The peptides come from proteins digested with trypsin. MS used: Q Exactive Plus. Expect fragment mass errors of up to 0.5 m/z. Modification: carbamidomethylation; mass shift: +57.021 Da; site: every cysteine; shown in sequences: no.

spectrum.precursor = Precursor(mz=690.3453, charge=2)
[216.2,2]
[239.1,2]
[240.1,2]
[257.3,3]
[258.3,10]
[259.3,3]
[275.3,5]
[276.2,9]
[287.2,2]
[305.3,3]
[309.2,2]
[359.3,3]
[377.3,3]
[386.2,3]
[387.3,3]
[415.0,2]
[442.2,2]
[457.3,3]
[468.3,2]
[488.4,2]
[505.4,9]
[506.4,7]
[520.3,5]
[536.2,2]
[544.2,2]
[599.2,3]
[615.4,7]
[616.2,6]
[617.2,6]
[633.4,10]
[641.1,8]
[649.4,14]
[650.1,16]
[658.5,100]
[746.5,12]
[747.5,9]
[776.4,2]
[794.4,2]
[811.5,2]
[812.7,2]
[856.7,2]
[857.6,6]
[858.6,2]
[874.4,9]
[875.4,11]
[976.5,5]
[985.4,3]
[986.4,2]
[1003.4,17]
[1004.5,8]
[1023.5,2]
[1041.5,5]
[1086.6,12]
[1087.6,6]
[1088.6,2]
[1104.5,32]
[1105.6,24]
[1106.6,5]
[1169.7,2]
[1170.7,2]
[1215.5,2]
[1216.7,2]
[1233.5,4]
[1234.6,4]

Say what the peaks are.
m/z 275.3: y2 +QK
m/z 505.4: y4 +TE
m/z 633.4: y5 +Q
m/z 746.5: y6 +L
m/z 874.4: y7 +Q
m/z 1003.4: y8 +E
m/z 1104.5: y9 +T
m/z 276.2: b2 +M(+15.99)K
m/z 377.3: b3 +T
m/z 747.5: b6 +EQL
m/z 875.4: b7 +Q
m/z 976.5: b8 +T
m/z 257.3: y2-H2O
m/z 615.4: y5-H2O
m/z 1086.6: y9-H2O
m/z 359.3: b3-H2O
m/z 258.3: y2-NH3 or b2-H2O
m/z 1004.5: y8 isotope

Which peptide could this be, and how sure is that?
{"M(+15.99)KTEQLQTEQK": "98%"}

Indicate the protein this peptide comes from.
Ribose import permease protein RbsC (rbsC, P36948), residues 1 to 11.

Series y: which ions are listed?
y2, y4, y5, y6, y7, y8 and y9.